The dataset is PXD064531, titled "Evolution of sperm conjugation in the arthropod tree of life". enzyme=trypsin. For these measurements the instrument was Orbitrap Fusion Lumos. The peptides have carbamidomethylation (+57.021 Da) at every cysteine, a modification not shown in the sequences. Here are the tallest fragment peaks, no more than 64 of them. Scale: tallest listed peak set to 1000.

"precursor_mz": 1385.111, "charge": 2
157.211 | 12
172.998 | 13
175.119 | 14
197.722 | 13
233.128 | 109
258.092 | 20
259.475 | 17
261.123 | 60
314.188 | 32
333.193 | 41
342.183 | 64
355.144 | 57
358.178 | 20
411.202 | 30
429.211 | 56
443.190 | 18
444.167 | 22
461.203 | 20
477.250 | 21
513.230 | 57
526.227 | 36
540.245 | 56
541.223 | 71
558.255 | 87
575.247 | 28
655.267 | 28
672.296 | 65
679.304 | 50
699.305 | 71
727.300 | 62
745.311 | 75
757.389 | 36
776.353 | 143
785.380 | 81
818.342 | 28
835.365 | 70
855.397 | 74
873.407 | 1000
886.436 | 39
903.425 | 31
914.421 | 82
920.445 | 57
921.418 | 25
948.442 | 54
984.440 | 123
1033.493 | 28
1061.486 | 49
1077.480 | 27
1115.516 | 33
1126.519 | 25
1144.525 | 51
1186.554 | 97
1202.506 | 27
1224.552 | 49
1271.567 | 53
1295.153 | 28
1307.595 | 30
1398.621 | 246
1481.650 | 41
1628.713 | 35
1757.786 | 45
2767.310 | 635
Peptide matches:
1) YPPFSENIEFM[+15.9949]PDANQPPCWWK [99%]
Formula: C129H173N29O36S2 | Intensity explained: 61% | Cleavages seen: 13 of 21 | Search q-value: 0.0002 | Protein: Uncharacterized protein (g.7418, A0A1B6GGH0) | Position in protein: 91-112
Matched peaks: {"233.128": "a2", "258.092": "int(PC)", "261.123": "b2", "333.193": "y2", "342.183": "int(PPF)", "355.144": "int(PPC)", "358.178": "b3", "411.202": "int(ANQP)", "429.211": "int(PPFS)", "444.167": "int(PCW)", "461.203": "int(PFSE)", "526.227": "int(PDANQ)", "541.223": "int(PPCW)", "558.255": "int(PPFSE)", "575.247": "int(PFSEN)", "672.296": "int(PPFSEN)", "679.304": "y4", "727.300": "int(PPCWW)", "776.353": "y5", "818.342": "b7-NH3", "835.365": "b7", "873.407": "y6", "948.442": "b8", "984.440": "y7-NH3", "1077.480": "b9", "1115.516": "y8", "1186.554": "y9", "1224.552": "b10", "1307.595": "b11-CH4SO", "1398.621": "y11", "1757.786": "y14-CH4SO"}